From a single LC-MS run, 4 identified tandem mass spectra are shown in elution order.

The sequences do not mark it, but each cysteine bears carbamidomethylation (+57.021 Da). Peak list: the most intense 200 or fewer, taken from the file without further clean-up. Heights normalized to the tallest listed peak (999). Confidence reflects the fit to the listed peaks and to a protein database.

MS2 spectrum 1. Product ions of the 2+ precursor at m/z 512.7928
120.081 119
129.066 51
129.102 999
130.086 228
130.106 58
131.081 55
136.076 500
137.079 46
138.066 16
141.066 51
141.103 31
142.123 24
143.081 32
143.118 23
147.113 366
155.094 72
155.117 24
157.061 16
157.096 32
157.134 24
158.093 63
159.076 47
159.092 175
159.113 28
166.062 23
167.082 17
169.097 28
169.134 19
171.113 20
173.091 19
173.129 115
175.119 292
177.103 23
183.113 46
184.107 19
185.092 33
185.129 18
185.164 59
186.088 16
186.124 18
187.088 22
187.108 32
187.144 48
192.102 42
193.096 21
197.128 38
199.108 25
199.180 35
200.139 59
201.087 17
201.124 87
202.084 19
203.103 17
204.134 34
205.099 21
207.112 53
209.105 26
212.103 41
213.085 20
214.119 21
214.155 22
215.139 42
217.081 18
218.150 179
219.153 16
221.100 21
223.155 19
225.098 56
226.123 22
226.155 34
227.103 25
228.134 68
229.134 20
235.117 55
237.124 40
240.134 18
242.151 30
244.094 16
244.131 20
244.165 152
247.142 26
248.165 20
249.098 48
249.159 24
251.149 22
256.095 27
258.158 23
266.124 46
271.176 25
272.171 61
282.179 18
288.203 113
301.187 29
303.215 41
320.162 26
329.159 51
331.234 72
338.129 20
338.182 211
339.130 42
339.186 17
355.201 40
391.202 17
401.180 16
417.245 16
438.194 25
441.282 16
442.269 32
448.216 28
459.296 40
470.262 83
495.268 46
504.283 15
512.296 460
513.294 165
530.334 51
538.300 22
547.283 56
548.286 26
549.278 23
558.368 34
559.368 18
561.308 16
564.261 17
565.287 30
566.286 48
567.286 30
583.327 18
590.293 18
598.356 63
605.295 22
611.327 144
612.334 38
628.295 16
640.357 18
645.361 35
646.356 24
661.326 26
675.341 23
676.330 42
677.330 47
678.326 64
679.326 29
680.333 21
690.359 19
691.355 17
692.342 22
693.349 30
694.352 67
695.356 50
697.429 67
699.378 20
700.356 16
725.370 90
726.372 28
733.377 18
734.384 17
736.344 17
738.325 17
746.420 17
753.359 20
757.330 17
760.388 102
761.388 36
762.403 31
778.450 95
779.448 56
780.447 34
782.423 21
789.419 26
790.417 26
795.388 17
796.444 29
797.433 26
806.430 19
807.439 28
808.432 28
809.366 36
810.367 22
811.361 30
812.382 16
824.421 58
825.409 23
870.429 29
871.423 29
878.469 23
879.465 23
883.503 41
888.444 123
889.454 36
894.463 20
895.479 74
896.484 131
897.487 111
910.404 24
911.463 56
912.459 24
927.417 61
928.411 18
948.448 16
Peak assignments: y1 +K = 147.113; y2 +A = 218.150; y3 +I = 331.234; y4 +Q = 459.296; y5 +V = 558.368; y7 +GY = 778.450; b2 +KD = 244.131; y1-H2O = 129.102; y1-NH3 = 130.086; y2-H2O = 200.139; y2-NH3 = 201.124; y4-H2O = 441.282; y4-NH3 = 442.269; y5-NH3 2+ = 271.176; b2-H2O = 226.123; b2-NH3 = 227.103; internal-GYV = 320.162; internal-YVQI = 504.283; Y immonium = 136.076; y1-H2O isotope = 130.106; Y immonium isotope = 137.079; y2 isotope = 219.153; y5 isotope = 559.368; y7 isotope = 779.448; y7 2nd isotope = 780.447
Potential peptides: {"KDGYVQIAK picked at isotope +3": "99%"}

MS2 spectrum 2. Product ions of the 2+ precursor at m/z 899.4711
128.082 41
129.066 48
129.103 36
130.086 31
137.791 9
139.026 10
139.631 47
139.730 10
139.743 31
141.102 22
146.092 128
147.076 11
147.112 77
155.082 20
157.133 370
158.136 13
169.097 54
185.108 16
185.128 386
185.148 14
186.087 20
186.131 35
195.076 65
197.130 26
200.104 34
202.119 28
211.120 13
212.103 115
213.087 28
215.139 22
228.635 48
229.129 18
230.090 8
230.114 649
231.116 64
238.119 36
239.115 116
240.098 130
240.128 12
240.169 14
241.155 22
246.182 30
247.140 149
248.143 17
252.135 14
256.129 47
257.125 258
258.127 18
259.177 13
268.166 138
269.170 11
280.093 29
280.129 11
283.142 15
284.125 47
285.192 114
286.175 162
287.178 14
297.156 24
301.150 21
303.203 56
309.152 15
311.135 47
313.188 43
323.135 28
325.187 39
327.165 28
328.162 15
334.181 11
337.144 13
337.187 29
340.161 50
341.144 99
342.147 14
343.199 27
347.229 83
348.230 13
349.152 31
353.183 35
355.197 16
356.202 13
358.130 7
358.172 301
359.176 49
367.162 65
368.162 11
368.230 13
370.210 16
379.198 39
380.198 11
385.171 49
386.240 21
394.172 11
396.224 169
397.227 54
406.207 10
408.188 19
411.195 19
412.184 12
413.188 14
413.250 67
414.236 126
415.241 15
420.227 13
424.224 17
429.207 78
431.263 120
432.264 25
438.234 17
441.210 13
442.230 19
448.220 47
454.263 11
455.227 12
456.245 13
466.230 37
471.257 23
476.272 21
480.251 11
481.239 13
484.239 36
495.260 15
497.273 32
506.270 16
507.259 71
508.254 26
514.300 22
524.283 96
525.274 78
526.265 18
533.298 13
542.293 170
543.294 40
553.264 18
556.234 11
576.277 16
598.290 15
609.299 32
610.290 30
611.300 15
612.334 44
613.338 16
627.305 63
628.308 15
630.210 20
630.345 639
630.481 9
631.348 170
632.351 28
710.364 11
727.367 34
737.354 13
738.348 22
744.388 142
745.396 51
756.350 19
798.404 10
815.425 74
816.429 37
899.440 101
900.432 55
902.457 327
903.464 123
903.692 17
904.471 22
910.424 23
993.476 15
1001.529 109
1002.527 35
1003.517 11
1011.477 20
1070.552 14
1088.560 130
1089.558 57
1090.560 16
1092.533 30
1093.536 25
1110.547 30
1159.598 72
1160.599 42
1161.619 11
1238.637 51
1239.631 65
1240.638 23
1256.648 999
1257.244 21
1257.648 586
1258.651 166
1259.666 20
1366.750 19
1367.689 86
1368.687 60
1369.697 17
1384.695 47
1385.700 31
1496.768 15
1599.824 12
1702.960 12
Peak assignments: y1 +K = 147.112; y2 +V = 246.182; y3 +T = 347.229; y4 +E = 476.272; y5 +G = 533.298; y6 +P = 630.345; y7 +N = 744.388; y8 +A = 815.425; y9 +S = 902.457; y10 +V = 1001.529; y11 +S = 1088.560; y12 +A = 1159.598; y13 +P = 1256.648; y14 +Q = 1384.695; b2 +AL = 185.128; b3 +T = 286.175; b4 +Q = 414.236; b5 +Q = 542.293; y1-H2O = 129.103; y1-NH3 = 130.086; y6-H2O = 612.334; y7-NH3 = 727.367; y8-NH3 = 798.404; y11-H2O = 1070.552; y13-H2O = 1238.637; y13-NH3 = 1239.631; y14-NH3 = 1367.689; b3-H2O = 268.166; b4-H2O = 396.224; b5-H2O = 524.283; a2 = 157.133; a4 = 386.240; a5 = 514.300; internal-PA-CO = 141.102; internal-PG = 155.082; internal-PA = 169.097; internal-AN = 186.087; internal-LT-H2O = 197.130; internal-TQ-CO = 202.119; internal-NP = 212.103; internal-LT = 215.139; internal-QQ-CO = 229.129; internal-TQ = 230.114; internal-PAS-H2O = 238.119; internal-PAS = 256.129; internal-QQ = 257.125; internal-ANP = 283.142; internal-PGE = 284.125; internal-QPA = 297.156; internal-LTQ-H2O = 325.187; internal-ANPG = 340.161; internal-LTQ = 343.199; internal-PASV = 355.197; internal-TQQ = 358.172; internal-PGET = 385.171; internal-PASVS = 442.230; internal-TQQP = 455.227; internal-LTQQ = 471.257; internal-PGETV = 484.239; a2 isotope = 158.136; b2 isotope = 186.131; internal-TQ isotope = 231.116; internal-QQ isotope = 258.127; b3-H2O isotope = 269.170; b3 isotope = 287.178; y3 isotope = 348.230; internal-TQQ isotope = 359.176; b4-H2O isotope = 397.227; b4 isotope = 415.241; b5 isotope = 543.294; y6-H2O isotope = 613.338; y6 isotope = 631.348; y6 2nd isotope = 632.351; y7 isotope = 745.396; y8 isotope = 816.429; y9 isotope = 903.464; y9 2nd isotope = 904.471; y10 isotope = 1002.527; y11 isotope = 1089.558; y11 2nd isotope = 1090.560; y12 isotope = 1160.599; y13-NH3 isotope = 1240.638; y13 isotope = 1257.648; y13 2nd isotope = 1258.651; y14-NH3 isotope = 1368.687; y14-NH3 2nd isotope = 1369.697; y14 isotope = 1385.700
Potential peptides: {"ALTQQPASVSANPGETVK": "99%"}

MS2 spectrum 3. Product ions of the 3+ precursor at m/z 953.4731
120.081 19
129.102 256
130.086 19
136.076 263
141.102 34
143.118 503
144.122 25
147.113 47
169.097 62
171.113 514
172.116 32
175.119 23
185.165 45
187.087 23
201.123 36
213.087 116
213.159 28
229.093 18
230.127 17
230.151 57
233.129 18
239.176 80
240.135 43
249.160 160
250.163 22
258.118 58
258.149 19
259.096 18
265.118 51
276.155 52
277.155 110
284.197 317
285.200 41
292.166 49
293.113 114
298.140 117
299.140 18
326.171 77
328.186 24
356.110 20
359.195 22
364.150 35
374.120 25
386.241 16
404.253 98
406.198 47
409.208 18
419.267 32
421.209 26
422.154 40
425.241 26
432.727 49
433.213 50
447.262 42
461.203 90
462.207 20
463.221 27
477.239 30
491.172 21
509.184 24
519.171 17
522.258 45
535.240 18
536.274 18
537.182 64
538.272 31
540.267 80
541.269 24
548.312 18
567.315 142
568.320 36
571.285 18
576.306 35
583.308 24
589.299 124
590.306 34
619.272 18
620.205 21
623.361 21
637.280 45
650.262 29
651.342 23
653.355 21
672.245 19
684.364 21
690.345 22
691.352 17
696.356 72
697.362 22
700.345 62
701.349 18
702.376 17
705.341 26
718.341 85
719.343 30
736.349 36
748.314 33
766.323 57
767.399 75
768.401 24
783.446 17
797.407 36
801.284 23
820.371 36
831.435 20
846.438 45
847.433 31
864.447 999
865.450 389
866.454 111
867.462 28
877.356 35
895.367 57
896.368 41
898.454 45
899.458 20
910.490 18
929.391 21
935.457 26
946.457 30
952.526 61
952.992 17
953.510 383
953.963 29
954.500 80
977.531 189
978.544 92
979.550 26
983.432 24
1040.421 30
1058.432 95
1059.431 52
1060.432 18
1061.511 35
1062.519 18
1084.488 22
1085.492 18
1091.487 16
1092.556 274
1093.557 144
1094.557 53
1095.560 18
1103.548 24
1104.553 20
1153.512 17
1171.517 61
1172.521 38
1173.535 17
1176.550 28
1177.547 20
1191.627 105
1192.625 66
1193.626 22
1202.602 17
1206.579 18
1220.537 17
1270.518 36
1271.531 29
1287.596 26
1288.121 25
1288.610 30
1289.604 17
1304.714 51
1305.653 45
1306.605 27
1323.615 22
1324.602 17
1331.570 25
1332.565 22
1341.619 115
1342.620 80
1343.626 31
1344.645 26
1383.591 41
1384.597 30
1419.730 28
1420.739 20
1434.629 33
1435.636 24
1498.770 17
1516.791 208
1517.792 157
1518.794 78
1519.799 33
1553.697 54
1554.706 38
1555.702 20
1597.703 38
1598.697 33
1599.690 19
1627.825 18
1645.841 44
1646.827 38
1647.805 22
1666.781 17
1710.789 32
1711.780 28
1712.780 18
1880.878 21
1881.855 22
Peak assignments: y1 +K = 147.113; y2 +E = 276.155; y3 +K = 404.253; y4 +Y = 567.315; y5 +E = 696.356; y6 +A = 767.399; y7 +P = 864.447; y7 2+ = 432.727; y8 +I = 977.531; y9 +D = 1092.556; y10 +V = 1191.627; y11 +L = 1304.714; y12 +D = 1419.730; y13 +P = 1516.791; y14 +E = 1645.841; y21 2+ = 1287.596; b2 +AV = 171.113; b3 +I = 284.197; b4 +Y = 447.262; b5 +E = 576.306; b6 +E = 705.341; b7 +D = 820.371; b8 +Y = 983.432; b9 +T = 1084.488; b11 +KE = 1341.619; b13 +PD = 1553.697; b14 +L = 1666.781; b16 +VD = 1880.878; y1-H2O = 129.102; y1-NH3 = 130.086; y2-H2O = 258.149; y3-H2O = 386.241; y7-H2O = 846.438; y9-NH3 2+ = 538.272; y13-H2O = 1498.770; y14-H2O = 1627.825; b11-H2O = 1323.615; a2 = 143.118; a4 = 419.267; a5 = 548.312; internal-PA-CO = 141.102; internal-PA = 169.097; internal-VI-CO = 185.165; internal-PD = 213.087; internal-VI = 213.159; internal-TK = 230.151; internal-IY-CO = 249.160; internal-YT = 265.118; internal-IY = 277.155; internal-YK = 292.166; internal-YE = 293.113; internal-PAE = 298.140; internal-PDL = 326.171; internal-DLV = 328.186; internal-EED-H2O = 356.110; internal-TKE = 359.195; internal-AEY = 364.150; internal-EED = 374.120; internal-IYE = 406.198; internal-EYK = 421.209; internal-YEE = 422.154; internal-PDLV = 425.241; internal-PAEY = 461.203; internal-EDYT = 509.184; internal-YTKE = 522.258; internal-IYEE = 535.240; internal-YEED = 537.182; internal-PDLVD = 540.267; internal-PAEYK = 589.299; internal-PDLVDI = 653.355; internal-PAEYKE = 718.341; Y immonium = 136.076; a2 isotope = 144.122; b2 isotope = 172.116; internal-IY-CO isotope = 250.163; b3 isotope = 285.200; internal-PAEY isotope = 462.207; internal-PDLVD isotope = 541.269; y4 isotope = 568.320; internal-PAEYK isotope = 590.306; y5 isotope = 697.362; internal-PAEYKE isotope = 719.343; y6 isotope = 768.401; y7 isotope = 865.450; y7 2nd isotope = 866.454; y7 3rd isotope = 867.462; b9 isotope = 1085.492; y9 isotope = 1093.557; y9 2nd isotope = 1094.557; y9 3rd isotope = 1095.560; y10 isotope = 1192.625; y10 2nd isotope = 1193.626; b11 isotope = 1342.620; b11 2nd isotope = 1343.626; y12 isotope = 1420.739; y13 isotope = 1517.792; y13 2nd isotope = 1518.794; y13 3rd isotope = 1519.799; b13 isotope = 1554.706; b13 2nd isotope = 1555.702
Potential peptides: {"AVIYEEDYTKEPDLVDIPAEYKEK picked at isotope +1": "99%"}

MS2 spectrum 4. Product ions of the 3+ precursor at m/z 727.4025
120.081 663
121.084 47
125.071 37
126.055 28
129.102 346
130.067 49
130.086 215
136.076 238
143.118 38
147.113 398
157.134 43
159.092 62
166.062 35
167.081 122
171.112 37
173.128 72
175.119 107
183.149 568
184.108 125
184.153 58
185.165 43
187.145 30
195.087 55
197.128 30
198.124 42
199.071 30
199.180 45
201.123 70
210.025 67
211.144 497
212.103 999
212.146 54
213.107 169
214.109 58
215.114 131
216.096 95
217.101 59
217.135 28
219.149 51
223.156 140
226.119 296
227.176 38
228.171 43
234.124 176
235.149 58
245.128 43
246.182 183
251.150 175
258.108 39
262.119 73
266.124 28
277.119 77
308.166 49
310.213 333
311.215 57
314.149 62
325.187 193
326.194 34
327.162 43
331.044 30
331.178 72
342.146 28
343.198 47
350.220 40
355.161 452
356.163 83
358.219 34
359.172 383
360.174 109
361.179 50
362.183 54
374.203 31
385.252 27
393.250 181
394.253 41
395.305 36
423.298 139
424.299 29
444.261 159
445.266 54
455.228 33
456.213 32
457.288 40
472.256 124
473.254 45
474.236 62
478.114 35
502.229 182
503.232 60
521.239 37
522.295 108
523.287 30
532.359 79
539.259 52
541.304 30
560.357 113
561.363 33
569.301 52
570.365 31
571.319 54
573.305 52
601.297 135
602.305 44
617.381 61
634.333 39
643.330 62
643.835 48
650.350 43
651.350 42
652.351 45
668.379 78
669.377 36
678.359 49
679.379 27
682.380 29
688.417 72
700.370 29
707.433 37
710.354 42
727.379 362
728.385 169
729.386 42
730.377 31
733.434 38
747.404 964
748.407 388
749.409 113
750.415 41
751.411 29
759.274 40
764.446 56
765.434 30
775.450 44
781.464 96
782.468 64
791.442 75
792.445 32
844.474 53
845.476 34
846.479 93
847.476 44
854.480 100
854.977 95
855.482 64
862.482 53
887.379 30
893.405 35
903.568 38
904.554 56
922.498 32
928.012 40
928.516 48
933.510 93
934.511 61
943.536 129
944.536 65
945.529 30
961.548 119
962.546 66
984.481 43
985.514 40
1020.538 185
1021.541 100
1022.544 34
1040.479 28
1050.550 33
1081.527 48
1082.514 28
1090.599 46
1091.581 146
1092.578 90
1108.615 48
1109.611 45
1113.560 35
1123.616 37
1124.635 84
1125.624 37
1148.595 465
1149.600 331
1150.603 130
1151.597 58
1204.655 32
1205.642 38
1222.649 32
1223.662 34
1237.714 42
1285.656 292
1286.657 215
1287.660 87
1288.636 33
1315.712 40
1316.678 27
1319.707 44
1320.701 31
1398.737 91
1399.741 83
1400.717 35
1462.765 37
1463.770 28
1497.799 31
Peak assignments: y1 +K = 147.113; y2 +V = 246.182; y3 +F = 393.250; y3 2+ = 197.128; y4 +E = 522.295; y5 +Q = 650.350; y6 +P = 747.404; y6 2+ = 374.203; y7 +V = 846.479; y8 +S = 933.510; y9 +S = 1020.538; y10 +A = 1091.581; y11 +G = 1148.595; y12 +H = 1285.656; y12 2+ = 643.330; y13 +L = 1398.737; y14 +V = 1497.799; y16 2+ +PI = 854.480; y17 2+ +F = 928.012; b2 +LP = 211.144; b3 +N = 325.187; b4 +F = 472.256; b7 +PIV = 781.464; b15 2+ = 765.434; y1-H2O = 129.102; y1-NH3 = 130.086; y2-H2O = 228.171; y6-NH3 = 730.377; b4-NH3 = 455.228; b13-H2O = 1315.712; a2 = 183.149; a4 = 444.261; internal-PN-CO = 184.108; internal-HG = 195.087; internal-PQ-CO = 198.124; internal-PN = 212.103; internal-GAS = 216.096; internal-FP-CO = 217.135; internal-LH-CO = 223.156; internal-PQ = 226.119; internal-NF-CO = 234.124; internal-FP = 245.128; internal-LH = 251.150; internal-QE = 258.108; internal-NF = 262.119; internal-HGA = 266.124; internal-EF = 277.119; internal-PIV = 310.213; internal-VLH = 350.220; internal-PQE = 355.161; internal-PNF = 359.172; internal-PIVL = 423.298; internal-PQEF = 502.229; internal-PIVLH = 560.357; internal-PQEFV = 601.297; internal-PIVLHG = 617.381; internal-PNFPIV = 668.379; F immonium = 120.081; F immonium isotope = 121.084; a2 isotope = 184.153; b2 isotope = 212.146; internal-PN isotope = 213.107; internal-PN 2nd isotope = 214.109; internal-PIV isotope = 311.215; b3 isotope = 326.194; internal-PQE isotope = 356.163; internal-PNF isotope = 360.174; internal-PNF 2nd isotope = 361.179; y3 isotope = 394.253; internal-PIVL isotope = 424.299; a4 isotope = 445.266; internal-PQEF isotope = 503.232; internal-PIVLH isotope = 561.363; internal-PQEFV isotope = 602.305; y12 2+ isotope = 643.835; y5 isotope = 651.350; internal-PNFPIV isotope = 669.377; y6 isotope = 748.407; y6 2nd isotope = 749.409; y6 3rd isotope = 750.415; b7 isotope = 782.468; y7 isotope = 847.476; y16 2+ isotope = 854.977; y16 2+ 2nd isotope = 855.482; y17 2+ isotope = 928.516; y8 isotope = 934.511; y9 isotope = 1021.541; y9 2nd isotope = 1022.544; y10 isotope = 1092.578; y11 isotope = 1149.600; y11 2nd isotope = 1150.603; y11 3rd isotope = 1151.597; y12 isotope = 1286.657; y12 2nd isotope = 1287.660; y13 isotope = 1399.741
Potential peptides: {"LPNFPIVLHGASSVPQEFVK picked at isotope +1": "99%"}

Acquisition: The digesting enzyme was trypsin. Fragmentation was carried out by HCD, with Q Exactive HF as the instrument.